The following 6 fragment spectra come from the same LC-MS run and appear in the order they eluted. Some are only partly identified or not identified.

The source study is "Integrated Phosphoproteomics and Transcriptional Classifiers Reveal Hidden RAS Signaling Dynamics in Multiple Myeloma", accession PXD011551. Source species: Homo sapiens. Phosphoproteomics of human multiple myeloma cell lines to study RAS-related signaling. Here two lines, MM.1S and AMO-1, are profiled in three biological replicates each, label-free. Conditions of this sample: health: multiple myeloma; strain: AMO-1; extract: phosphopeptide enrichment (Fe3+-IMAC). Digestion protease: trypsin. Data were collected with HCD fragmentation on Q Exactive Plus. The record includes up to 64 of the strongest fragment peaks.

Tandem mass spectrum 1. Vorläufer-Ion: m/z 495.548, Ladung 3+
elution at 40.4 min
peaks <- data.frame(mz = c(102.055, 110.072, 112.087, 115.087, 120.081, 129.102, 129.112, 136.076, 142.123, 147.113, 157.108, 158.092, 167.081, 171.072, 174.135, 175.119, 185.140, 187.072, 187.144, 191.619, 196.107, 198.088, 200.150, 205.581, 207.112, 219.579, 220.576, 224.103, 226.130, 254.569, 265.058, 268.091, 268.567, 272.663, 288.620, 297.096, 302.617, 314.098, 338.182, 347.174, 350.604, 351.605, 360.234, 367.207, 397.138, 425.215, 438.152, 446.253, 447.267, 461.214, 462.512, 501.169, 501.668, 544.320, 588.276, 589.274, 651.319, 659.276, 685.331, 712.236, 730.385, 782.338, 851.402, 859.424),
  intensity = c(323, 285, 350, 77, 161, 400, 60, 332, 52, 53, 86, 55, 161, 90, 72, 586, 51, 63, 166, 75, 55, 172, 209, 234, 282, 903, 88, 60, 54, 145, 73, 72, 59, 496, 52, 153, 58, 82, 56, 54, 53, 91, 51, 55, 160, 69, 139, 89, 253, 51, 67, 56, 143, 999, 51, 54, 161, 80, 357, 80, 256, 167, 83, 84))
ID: LT(ph)SDEEGEPSGKR
Certainty: 55%
Also possible: LTS(ph)DEEGEPSGKR, 45%
Positional isomers that this scan does not fully resolve.
Ion assignments (top candidate):
immonium E: 102.06
immonium R-NH3: 112.09
immonium R: 129.11
y1-H2O: 157.11
y1-NH3: 158.09
y1: 175.12
y5++: 272.66
y3: 360.23
y4: 447.27
y5: 544.32
y7: 730.39
y8: 859.42

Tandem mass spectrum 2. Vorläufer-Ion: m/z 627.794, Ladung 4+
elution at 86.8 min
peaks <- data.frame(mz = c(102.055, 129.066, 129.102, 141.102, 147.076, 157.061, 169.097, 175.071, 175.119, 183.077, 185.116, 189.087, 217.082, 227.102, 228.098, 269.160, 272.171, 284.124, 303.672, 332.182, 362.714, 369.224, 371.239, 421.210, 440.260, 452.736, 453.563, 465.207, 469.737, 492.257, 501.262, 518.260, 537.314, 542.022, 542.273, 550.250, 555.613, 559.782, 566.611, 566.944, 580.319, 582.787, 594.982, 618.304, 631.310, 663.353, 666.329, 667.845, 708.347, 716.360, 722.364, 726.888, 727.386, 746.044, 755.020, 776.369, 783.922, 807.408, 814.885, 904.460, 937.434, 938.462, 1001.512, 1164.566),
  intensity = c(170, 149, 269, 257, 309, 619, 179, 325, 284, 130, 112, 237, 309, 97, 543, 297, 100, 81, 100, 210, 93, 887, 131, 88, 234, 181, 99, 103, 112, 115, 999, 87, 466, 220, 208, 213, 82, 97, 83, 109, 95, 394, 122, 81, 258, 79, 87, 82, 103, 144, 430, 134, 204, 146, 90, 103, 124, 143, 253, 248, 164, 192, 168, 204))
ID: SSAPADSERGPKPEPPGSGS(ph)PAPPR
Certainty: 98%
Theoretical neutral mass: 2507.1442 Da; Intensity explained: 63%; Stretches of unproven order: P4-E14, P15-S20
Ion assignments:
immonium E: 102.06
internal-AP-CO: 141.10
a2: 147.08
b2-H2O: 157.06
internal-AP: 169.10
b2: 175.07
y1: 175.12
y3++: 185.12
internal-SE-CO: 189.09
internal-SE: 217.08
internal-PE: 227.10
b3-H2O: 228.10
y5++: 269.16
y2: 272.17
internal-PAD: 284.12
y6-H3PO4++: 303.67
y7-H3PO4++: 332.18
y3: 369.22
internal-PEPP: 421.21
y4: 440.26
y10-H3PO4++: 452.74
y11-H3PO4++: 501.26
y5: 537.31
y11++: 550.25
y7-H3PO4: 663.35
y15-H3PO4++: 726.89
y15-H3PO4++ isotope: 727.39
y22+++: 755.02
y9-H3PO4: 807.41
y10-H3PO4: 904.46
b20-H3PO4++: 937.43
y11-H3PO4: 1001.51

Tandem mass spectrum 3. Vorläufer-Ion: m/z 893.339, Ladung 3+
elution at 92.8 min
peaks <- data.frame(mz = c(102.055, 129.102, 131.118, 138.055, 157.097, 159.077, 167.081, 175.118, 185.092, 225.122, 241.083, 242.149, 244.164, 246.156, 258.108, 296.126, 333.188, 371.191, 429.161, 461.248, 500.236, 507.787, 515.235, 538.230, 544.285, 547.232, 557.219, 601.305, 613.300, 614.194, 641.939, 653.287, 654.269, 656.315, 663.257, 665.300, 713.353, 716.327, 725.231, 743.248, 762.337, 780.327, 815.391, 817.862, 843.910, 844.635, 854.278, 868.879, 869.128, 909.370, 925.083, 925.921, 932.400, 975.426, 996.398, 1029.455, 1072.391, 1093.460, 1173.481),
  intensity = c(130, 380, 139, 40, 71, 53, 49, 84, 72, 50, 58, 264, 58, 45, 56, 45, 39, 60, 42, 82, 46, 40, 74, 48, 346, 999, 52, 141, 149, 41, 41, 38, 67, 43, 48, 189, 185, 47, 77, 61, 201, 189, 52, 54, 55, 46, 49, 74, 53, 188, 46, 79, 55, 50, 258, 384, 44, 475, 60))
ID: LQEEGGGS(ph)DEEETGSPSEDGM(ox)QSAR
Certainty: 40%
Also possible: LQEEGGGSDEEETGS(ph)PSEDGM(ox)QSAR, 35%; LQEEGGGSDEEET(ph)GSPSEDGM(ox)QSAR, 25%
Positional isomers that this scan does not fully resolve.
Ion assignments (top candidate):
immonium E: 102.06
internal-SP-CO: 157.10
internal-TG: 159.08
internal-SP-H2O: 167.08
y1: 175.12
internal-SP: 185.09
b2-NH3: 225.12
b2: 242.15
y2: 246.16
internal-QE: 258.11
y5-NH3++: 296.13
y3: 333.19
b3: 371.19
internal-PSED: 429.16
y4: 461.25
b4: 500.24
y10-CH4SO++: 515.24
y10-H2O++: 538.23
y5-CH4SO: 544.29
y10++: 547.23
y6-CH4SO: 601.31
b7-H2O: 653.29
b7-NH3: 654.27
y6: 665.30
y7-CH4SO: 716.33
y7: 780.33
y8: 909.37
y9-CH4SO: 932.40
y9: 996.40
y10-CH4SO: 1029.46
y10: 1093.46

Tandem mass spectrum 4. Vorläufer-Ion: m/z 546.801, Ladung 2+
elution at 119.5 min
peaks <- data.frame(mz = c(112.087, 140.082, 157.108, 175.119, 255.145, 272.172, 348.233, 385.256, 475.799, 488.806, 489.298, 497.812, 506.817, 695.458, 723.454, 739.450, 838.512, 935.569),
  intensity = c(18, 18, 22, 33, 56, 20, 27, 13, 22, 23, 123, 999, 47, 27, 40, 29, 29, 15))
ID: RVTIAS(ph)LPR
Certainty: 65%
Also possible: RVT(ph)IASLPR, 30%
Positional isomers that this scan does not fully resolve.
Ion assignments (top candidate):
immonium R-NH3: 112.09
y1-H2O: 157.11
y1: 175.12
y2-NH3: 255.15
y2: 272.17
y3: 385.26
precursor-H3PO4++: 497.81
b7-H3PO4: 723.45
y7-H3PO4: 739.45
y8-H3PO4: 838.51

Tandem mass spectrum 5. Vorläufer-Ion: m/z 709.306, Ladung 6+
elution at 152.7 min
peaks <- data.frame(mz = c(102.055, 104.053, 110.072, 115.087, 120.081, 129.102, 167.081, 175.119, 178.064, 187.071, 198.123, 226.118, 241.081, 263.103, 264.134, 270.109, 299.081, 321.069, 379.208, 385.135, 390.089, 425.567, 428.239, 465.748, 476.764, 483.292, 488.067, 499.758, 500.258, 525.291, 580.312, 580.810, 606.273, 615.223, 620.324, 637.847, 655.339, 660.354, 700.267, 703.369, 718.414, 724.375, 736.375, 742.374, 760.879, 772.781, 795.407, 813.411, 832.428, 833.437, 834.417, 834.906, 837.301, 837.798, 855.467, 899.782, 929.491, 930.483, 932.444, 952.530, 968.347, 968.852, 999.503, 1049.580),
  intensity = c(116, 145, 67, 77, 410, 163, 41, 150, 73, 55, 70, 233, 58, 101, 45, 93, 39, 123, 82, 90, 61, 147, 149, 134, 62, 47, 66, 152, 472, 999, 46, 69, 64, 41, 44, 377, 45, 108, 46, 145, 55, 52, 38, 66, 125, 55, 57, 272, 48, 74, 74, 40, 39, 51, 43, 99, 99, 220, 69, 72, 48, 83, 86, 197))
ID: GSGEKPVSAPGDDTES(ph)LHS(ph)QGEEEFDMPQPPHGHVLHR
Certainty: 35%
Also possible: GSGEKPVSAPGDDT(ph)ES(ph)LHSQGEEEFDMPQPPHGHVLHR, 25%; GSGEKPVSAPGDDT(ph)ESLHS(ph)QGEEEFDMPQPPHGHVLHR, 25%
Positional isomers that this scan does not fully resolve.
Ion assignments (top candidate):
immonium E: 102.06
immonium M: 104.05
immonium H: 110.07
immonium F: 120.08
y1: 175.12
internal-GE: 187.07
internal-PQ-CO: 198.12
internal-PQ: 226.12
internal-FD: 263.10
internal-PGD: 270.11
internal-PGDD: 385.14
y11+++: 425.57
y7++: 428.24
y8++: 476.76
y9++: 525.29
y10-NH3++: 580.81
internal-PGDDTE: 615.22
y11++: 637.85
b7: 655.34
y12++: 703.37
y6: 718.41
b8: 742.37
y13++: 760.88
b9-H2O: 795.41
b9: 813.41
y14++: 834.42
y7: 855.47
y8: 952.53
y9: 1049.58

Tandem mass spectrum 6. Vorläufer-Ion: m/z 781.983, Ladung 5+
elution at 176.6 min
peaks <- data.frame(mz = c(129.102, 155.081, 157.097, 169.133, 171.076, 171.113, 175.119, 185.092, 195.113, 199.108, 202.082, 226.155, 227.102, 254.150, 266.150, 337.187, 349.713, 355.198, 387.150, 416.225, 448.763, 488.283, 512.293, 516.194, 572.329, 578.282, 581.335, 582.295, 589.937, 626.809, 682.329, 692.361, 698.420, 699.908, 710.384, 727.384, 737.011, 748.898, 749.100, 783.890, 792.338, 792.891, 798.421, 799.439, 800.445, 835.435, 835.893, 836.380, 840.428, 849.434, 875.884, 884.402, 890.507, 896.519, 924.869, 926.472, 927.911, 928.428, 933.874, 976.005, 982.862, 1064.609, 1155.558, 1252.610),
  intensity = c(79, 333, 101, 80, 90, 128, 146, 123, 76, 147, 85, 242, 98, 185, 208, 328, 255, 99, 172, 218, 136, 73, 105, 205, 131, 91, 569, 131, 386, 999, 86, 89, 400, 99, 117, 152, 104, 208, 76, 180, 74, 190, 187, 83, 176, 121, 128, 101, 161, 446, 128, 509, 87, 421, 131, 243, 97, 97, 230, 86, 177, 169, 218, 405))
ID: NSPVTKT(ph)PPRDLPTIPGVTSPSSDEPPMEASQSHLR
Certainty: 55%
Also possible: NSPVT(ph)KTPPRDLPTIPGVTSPSSDEPPMEASQSHLR, 15%; NS(ph)PVTKTPPRDLPTIPGVTSPSSDEPPMEASQSHLR, 15%
Positional isomers that this scan does not fully resolve.
Ion assignments (top candidate):
internal-GV-CO: 129.10
internal-PG: 155.08
internal-GV: 157.10
internal-PT-CO: 171.11
y1: 175.12
internal-SP: 185.09
internal-PP: 195.11
internal-PT: 199.11
b2: 202.08
internal-EP: 227.10
internal-PGV: 254.15
internal-PGVT: 355.20
internal-PSSD: 387.15
y4: 512.29
internal-PSSDE: 516.19
y10++: 578.28
y16+++: 589.94
y11++: 626.81
y12-H2O++: 682.33
b7-H3PO4: 710.38
y6: 727.38
y21+++: 737.01
b14-H2O++: 783.89
b14++: 792.89
y7: 798.42
b15-H3PO4++: 800.45
b15-H2O++: 840.43
b15++: 849.43
y16-NH3++: 875.88
y16++: 884.40
b17++: 926.47
y17++: 927.91
b18++: 976.01
y10: 1155.56
y11: 1252.61